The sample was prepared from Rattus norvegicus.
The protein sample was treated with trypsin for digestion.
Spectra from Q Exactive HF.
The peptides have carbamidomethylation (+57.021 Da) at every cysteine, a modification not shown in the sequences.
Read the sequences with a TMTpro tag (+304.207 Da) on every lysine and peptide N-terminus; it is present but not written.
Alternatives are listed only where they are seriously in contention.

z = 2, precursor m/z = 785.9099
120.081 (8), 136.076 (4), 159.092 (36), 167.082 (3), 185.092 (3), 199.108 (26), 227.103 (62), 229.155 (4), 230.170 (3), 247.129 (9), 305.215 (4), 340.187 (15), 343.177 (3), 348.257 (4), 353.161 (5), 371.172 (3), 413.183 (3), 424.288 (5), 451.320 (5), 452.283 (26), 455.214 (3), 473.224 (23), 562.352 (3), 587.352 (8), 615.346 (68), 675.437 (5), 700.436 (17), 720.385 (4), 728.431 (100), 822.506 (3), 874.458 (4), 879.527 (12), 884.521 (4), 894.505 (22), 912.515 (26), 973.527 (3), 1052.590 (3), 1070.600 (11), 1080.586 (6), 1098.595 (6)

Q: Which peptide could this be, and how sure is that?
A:
- FYIPSWPELD (99%)

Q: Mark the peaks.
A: y_2 = 247.129, y_4 = 473.224, b_1 = 452.283, b_2 = 615.346, b_3 = 728.431, b_5 = 912.515, b_6 = 1098.595, y_4-H2O = 455.214, b_5-H2O = 894.505, b_6-H2O = 1080.586, a_1 = 424.288, a_2 = 587.352, a_3 = 700.436, a_5 = 884.521, a_6 = 1070.600, internal PS-H2O = 167.082, internal PS = 185.092, internal PE-CO = 199.108, internal PE = 227.103, internal PEL = 340.187, internal PSW-H2O = 353.161, internal PSW = 371.172, internal WPE = 413.183, F immonium = 120.081, Y immonium = 136.076, W immonium = 159.092, whole tag = 305.215

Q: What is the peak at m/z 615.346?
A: m/z 615.346 is assigned as b_2, that is, the first 2 residues (FY), charge 1+.